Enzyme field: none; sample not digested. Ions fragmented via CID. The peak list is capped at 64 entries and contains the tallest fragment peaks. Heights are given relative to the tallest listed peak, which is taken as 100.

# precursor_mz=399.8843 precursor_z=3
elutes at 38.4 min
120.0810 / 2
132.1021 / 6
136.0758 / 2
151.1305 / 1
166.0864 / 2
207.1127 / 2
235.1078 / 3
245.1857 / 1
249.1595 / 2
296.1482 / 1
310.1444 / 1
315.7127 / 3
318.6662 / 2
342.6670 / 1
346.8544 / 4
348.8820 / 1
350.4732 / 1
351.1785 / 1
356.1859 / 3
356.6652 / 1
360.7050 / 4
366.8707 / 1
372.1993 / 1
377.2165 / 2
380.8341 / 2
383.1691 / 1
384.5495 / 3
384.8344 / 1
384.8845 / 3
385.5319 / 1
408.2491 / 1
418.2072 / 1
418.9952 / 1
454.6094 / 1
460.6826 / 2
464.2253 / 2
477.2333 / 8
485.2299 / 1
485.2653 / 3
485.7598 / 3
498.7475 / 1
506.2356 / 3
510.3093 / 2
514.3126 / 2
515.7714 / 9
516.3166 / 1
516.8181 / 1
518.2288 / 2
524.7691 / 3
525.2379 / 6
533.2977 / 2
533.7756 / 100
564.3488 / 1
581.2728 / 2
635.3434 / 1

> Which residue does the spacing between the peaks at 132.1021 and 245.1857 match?
The gap comes to 113.0836. The residue that fits is leucine or isoleucine (L/I), residue mass 113.0841.

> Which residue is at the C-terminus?
Leucine or isoleucine (L/I)

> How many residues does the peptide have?
Number of residues: 9.

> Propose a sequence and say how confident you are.
1. ARYDQRYLI 98%

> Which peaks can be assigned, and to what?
{"b8 2+": 533.7756, "b7 2+": 477.2333, "y1": 132.1021, "b8-H2O 2+": 524.7691, "b4": 506.2356, "imm Y": 136.0758, "y4": 564.3488, "y2": 245.1857, "y3": 408.2491}